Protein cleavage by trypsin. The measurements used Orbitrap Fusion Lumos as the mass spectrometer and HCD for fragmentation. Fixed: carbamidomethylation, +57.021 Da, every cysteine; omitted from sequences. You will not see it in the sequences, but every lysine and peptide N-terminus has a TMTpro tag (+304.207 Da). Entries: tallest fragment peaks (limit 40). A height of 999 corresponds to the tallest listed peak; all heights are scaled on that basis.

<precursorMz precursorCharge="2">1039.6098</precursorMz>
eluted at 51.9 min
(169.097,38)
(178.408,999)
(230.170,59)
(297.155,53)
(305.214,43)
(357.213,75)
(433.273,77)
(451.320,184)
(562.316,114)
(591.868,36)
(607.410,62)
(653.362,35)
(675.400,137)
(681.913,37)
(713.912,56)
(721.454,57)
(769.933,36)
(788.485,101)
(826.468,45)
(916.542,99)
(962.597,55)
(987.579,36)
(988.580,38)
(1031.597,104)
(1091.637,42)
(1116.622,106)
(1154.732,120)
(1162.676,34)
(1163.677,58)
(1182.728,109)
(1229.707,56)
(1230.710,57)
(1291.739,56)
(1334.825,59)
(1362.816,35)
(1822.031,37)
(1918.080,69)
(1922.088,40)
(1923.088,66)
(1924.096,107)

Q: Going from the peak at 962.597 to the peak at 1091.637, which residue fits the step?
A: gap=129.040; residue=glutamate (E); residue mass=129.043

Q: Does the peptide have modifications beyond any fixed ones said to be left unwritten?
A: Modifications to report: none.

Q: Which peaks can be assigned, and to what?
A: 451.320 y1 +K; 607.410 y3 +GV; 721.454 y4 +N; 962.597 y6 +IQ; 1091.637 y7 +E; 1162.676 y8 +A; 433.273 b1 +Q; 562.316 b2 +E; 675.400 b3 +L; 788.485 b4 +I; 916.542 b5 +Q; 987.579 b6 +A; 1116.622 b7 +E; 1229.707 b8 +I; 305.214 tag ion; 988.580 b6 isotope; 1230.710 b8 isotope

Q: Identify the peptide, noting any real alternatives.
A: {"QELIQAEIQNGVK": 0.99}

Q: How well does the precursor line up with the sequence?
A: Calculated m/z 1039.6087 implies an error of +1.1 ppm.

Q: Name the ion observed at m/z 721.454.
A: m/z 721.454 corresponds to y4, i.e. the last 4 residues (NGVK), charge 1+.

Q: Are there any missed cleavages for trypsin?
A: Count: 0.

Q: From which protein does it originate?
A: Aminoacyl tRNA synthase complex-interacting multifunctional protein 1 (AIMP1, Q12904), residues 64 to 76.